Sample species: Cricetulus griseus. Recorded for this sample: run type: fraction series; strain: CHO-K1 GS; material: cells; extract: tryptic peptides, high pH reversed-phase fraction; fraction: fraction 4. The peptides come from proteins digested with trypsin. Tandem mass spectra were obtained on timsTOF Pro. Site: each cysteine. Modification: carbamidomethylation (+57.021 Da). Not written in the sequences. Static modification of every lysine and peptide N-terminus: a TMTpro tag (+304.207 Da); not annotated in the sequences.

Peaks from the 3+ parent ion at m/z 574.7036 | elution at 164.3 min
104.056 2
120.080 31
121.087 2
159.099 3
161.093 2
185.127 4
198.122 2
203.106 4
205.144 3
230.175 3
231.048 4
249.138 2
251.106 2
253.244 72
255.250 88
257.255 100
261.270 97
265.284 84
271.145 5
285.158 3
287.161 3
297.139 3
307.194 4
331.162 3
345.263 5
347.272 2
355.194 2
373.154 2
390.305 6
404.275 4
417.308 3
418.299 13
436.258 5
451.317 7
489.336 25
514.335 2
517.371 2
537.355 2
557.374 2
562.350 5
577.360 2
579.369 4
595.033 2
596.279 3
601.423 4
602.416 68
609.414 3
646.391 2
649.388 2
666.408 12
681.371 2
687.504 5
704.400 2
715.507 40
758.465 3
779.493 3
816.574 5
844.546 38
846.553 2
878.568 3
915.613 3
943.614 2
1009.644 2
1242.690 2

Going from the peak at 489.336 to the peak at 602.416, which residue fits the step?
The peaks are 113.080 apart, matching leucine or isoleucine (L/I) with residue mass 113.084.

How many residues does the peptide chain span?
10 residues in total.

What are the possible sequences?
IALLEVLSQK 99%

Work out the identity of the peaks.
b3 (602.416), b4 (715.507), b5 (844.546), b2 (489.336), b1 (418.299), y3 (666.408), y1 (451.317), a1 (390.305), y2-NH3 (562.350), a4 (687.504), y2 (579.369), a6 (915.613), y4 (779.493), y5 (878.568), y3-NH3 (649.388), b6 (943.614)

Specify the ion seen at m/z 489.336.
m/z 489.336 corresponds to b2, i.e. the first 2 residues (IA), charge 1+.

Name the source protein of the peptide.
Filamin C, gamma (Flnc, A0A8C2QDH2), residues 72 to 81; the same sequence is also encoded elsewhere (other genes: 6).